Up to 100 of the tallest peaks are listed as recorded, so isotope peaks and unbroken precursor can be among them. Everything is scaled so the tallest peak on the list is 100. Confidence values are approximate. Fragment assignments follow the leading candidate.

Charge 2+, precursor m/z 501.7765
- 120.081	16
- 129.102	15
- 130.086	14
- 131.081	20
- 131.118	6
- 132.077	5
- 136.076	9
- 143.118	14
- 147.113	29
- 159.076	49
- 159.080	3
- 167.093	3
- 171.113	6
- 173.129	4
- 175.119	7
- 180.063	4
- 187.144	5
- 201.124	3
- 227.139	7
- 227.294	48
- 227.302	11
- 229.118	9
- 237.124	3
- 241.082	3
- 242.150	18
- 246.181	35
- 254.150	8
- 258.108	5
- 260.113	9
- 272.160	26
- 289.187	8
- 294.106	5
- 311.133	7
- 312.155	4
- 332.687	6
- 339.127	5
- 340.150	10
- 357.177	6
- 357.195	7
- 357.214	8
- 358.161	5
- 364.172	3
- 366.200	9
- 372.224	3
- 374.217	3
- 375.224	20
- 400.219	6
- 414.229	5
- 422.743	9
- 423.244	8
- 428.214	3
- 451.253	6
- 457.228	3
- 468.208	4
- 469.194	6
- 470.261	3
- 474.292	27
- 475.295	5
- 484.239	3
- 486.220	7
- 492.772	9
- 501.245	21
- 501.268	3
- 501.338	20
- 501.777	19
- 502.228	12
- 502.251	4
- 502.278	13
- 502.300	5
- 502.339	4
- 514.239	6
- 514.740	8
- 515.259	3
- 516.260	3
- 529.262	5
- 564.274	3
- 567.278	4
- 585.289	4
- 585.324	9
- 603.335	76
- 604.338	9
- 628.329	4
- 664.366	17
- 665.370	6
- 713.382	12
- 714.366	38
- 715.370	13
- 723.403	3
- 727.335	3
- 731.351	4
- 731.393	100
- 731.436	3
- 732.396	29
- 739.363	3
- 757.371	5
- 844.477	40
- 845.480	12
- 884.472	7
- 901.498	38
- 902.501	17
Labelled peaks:
- y1 +K, 147.113
- y2 +V, 246.181
- y3 +E, 375.224
- y4 +V, 474.292
- y5 +E, 603.335
- y6 +Q, 731.393
- y6^2, 366.200
- y7 +L, 844.477
- y7^2, 422.743
- y8 +G, 901.498
- y8^2, 451.253
- b2 +TG, 159.076
- b3 +L, 272.160
- b4 +Q, 400.219
- b5 +E, 529.262
- b6 +V, 628.329
- b7 +E, 757.371
- y1-H2O, 129.102
- y1-NH3, 130.086
- y3-H2O, 357.214
- y5-H2O, 585.324
- y6-H2O, 713.382
- y6-NH3, 714.366
- y6-H2O^2, 357.195
- y7-NH3^2, 414.229
- y8-NH3, 884.472
- b3-H2O, 254.150
- b7-H2O, 739.363
- a2, 131.081
- a4, 372.224
- a5, 501.268
- p-H2O^2, 492.772
- p^2, 501.777
- int(GL-CO), 143.118
- int(GL), 171.113
- int(EV-CO), 201.124
- int(EV), 229.118
- int(LQ), 242.150
- int(QE), 258.108
- int(EVE-H2O), 340.150
- int(QEV), 357.177
- int(EVE), 358.161
- int(GLQE), 428.214
- int(EVEV), 457.228
- int(LQEV), 470.261
- int(QEVE), 486.220
- y7^2 isotope, 423.244
- y4 isotope, 475.295
- p^2 isotope, 502.278
- y5 isotope, 604.338
- y6-NH3 isotope, 715.370
- y6 isotope, 732.396
- y7 isotope, 845.480
- y8 isotope, 902.501
Candidate: TGLQEVEVK 99%
Calculated monoisotopic mass: 1001.5393 Da; Precursor error: -0.9 ppm; Protein: Complement C3 (C3, P01024); Organism: Homo sapiens

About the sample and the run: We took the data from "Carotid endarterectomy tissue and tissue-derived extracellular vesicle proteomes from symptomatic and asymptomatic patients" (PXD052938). The sample originates from Homo sapiens. Carotid endarterectomy specimens from symptomatic and asymptomatic patients were dissected into the maximally diseased plaque zone and adjacent marginal zones. Extracellular vesicles were isolated from each region and profiled by label-free proteomics alongside a subset of intact tissues. The aim is to see how the plaque vesicle proteome differs by symptom status and tissue region. Digestion protease: trypsin. The instrument was Orbitrap Exploris 480, and the fragmentation method was HCD.